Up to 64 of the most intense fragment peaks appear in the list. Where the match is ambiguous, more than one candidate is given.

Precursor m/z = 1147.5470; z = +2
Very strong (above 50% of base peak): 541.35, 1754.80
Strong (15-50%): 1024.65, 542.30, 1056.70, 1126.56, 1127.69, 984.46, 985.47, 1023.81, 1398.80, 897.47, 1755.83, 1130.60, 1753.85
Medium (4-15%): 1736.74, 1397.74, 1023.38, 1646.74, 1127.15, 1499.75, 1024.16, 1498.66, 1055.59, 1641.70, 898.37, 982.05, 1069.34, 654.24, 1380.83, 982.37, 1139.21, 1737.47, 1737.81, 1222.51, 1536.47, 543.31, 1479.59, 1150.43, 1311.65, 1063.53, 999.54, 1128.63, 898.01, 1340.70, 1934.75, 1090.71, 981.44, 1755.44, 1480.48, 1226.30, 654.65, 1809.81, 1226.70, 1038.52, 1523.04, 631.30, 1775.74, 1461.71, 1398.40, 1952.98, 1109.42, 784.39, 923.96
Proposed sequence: TMSLSEFTGDVAASNELPTAPR
Conf.: 90%
Modified residues: none; Elemental formula: C97H156N26O36S; Mass error: -4.4 ppm; Matched intensity: 39%; Protein match: Uncharacterized protein (AB1Y20_008353, A0AB34IQU1); Location: 8-29
Annotation: 541.35 = y5, 542.30 = y5 isotope, 631.30 = b6-H2O, 654.24 = y6, 897.47 = b8 or y8, 984.46 = y9, 1038.52 = y10-NH3, 1055.59 = y10, 1069.34 = b10, 1126.56 = y11, 1150.43 = b11-H2O, 1222.51 = b12-NH3, 1340.70 = y13, 1397.74 = y14, 1498.66 = y15, 1499.75 = y15 isotope, 1736.74 = b17-NH3, 1753.85 = b17

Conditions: Species sampled: Prymnesium parvum. Conditions of this sample: strain: 12B1; material: lyophilized cell pellet; extract: tryptic peptides (urea/SDS lysate). Protein cleavage by trypsin. Acquisition: CID on Orbitrap Fusion. Fragment m/z values are accurate only to about 0.5.